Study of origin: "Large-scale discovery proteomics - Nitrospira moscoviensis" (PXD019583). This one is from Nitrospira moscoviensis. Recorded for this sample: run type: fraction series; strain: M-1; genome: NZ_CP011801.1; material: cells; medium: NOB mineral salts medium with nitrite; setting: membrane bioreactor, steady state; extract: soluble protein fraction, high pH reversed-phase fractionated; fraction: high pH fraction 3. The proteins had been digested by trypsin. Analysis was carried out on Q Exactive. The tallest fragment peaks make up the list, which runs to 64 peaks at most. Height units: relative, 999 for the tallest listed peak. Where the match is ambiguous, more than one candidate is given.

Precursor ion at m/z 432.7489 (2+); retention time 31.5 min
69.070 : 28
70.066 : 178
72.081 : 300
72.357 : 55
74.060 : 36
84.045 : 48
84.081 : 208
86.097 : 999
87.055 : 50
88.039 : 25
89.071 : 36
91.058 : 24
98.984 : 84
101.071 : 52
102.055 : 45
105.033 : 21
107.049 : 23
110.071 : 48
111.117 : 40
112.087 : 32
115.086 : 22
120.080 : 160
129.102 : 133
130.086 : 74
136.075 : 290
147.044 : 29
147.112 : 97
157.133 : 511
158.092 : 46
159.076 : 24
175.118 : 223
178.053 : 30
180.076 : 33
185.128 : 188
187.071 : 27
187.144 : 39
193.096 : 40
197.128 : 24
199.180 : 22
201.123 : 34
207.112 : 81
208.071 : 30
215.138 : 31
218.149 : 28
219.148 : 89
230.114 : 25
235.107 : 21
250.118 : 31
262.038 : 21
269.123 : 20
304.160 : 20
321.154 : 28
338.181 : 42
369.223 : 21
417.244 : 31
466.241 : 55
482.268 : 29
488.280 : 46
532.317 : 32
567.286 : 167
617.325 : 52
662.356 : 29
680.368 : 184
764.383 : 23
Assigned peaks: 74.060 (Imm-T); 84.045 (Imm-Q-NH3); 86.097 (Imm-L/I); 101.071 (Imm-Q); 112.087 (Imm-R-NH3); 136.075 (Imm-Y); 157.133 (a2); 158.092 (y1-NH3); 175.118 (y1); 185.128 (b2); 187.144 (int(LT-CO)); 197.128 (int(LT-H2O)); 215.138 (int(LT)); 230.114 (int(TQ)); 321.154 (y2-NH3); 338.181 (y2); 466.241 (y3); 567.286 (y4); 662.356 (y5-H2O); 680.368 (y5)
Interpretation: ALLTQYR
P(correct): 0.98
Modifications: none; Molecular formula: C39H65N11O11; Calculated monoisotopic mass: 863.4865 Da; Precursor mass error: -3.8 ppm; Intensity explained: 55%; Source protein: Sigma-54 dependent transcriptional regulator (NITMOv2_3257, A0A0K2GG98); Location: 350-356; Organism: Nitrospira moscoviensis; Neutral mass: 863.483 Da